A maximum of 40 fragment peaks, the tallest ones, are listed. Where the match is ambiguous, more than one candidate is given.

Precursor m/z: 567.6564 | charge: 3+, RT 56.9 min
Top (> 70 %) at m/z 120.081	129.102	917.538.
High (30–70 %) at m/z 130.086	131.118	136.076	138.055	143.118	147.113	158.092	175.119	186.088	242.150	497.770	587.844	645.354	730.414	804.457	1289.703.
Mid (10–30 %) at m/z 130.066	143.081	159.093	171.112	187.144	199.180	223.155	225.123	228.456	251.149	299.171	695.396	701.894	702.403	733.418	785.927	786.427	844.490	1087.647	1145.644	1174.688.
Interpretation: LQAVDSGLIALRETSK
Match confidence: near certain
Modified residues: none | Theoretical neutral mass: 1699.9468 Da | Error: +0.3 ppm | Share of listed intensity explained: 48% | Bond coverage: 8 of 15 | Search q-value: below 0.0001 | Protein match: Structural maintenance of chromosomes protein 5 (SMC5, Q8IY18) | Location: 666-681 | Protein's organism: Homo sapiens
Fragment annotation: 129.102 [y1-H2O], 130.086 [y1-NH3], 147.113 [y1], 159.093 [y3-H2O 2+], 225.123 [b2-NH3], 242.150 [b2], 299.171 [int QAV], 587.844 [y11 2+], 645.354 [y12 2+], 730.414 [y14 2+], 733.418 [y6], 785.927 [y15-NH3 2+], 786.427 [y15-NH3 2+ isotope], 804.457 [y7], 917.538 [y8], 1087.647 [y10], 1174.688 [y11], 1289.703 [y12]

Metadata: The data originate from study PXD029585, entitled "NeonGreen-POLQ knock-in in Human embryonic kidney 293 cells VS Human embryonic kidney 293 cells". In terms of species, the sample is from Homo sapiens. Recorded for this sample: strain: HEK-293T; material: nuclear extract; extract: mNeonGreen-Trap immunoprecipitation. Cleaved with trypsin. Spectra were acquired by HCD fragmentation; the instrument was Orbitrap Exploris 480.